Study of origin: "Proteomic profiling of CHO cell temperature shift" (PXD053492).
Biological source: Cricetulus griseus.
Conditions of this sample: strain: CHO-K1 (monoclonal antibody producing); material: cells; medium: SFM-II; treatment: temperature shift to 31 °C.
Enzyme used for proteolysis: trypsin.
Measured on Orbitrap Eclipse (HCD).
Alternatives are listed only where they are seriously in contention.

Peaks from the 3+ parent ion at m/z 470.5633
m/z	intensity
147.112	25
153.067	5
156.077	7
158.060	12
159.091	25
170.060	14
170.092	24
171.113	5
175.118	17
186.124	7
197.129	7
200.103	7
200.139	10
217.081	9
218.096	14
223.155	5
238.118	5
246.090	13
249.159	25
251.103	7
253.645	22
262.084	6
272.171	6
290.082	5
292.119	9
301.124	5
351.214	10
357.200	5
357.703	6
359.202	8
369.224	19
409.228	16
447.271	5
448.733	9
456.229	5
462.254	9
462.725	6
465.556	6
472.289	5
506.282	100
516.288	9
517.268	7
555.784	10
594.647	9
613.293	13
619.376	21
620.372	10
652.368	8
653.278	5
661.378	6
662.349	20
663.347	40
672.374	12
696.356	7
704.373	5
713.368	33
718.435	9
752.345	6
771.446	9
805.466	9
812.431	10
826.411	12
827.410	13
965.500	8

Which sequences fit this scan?
NMAQC[Carbamidomethyl]SVLPPRH - firm, 99%

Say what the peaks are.
506.28 [y4], 253.65 [y4++], 409.23 [y3], 218.10 [a2], 246.09 [b2], 351.21 [PPR internal], 718.44 [y6], 805.47 [y7], 965.50 [y8], 156.08 [y1]

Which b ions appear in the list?
b2.

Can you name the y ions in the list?
y1, y3, y4, y6, y7 and y8.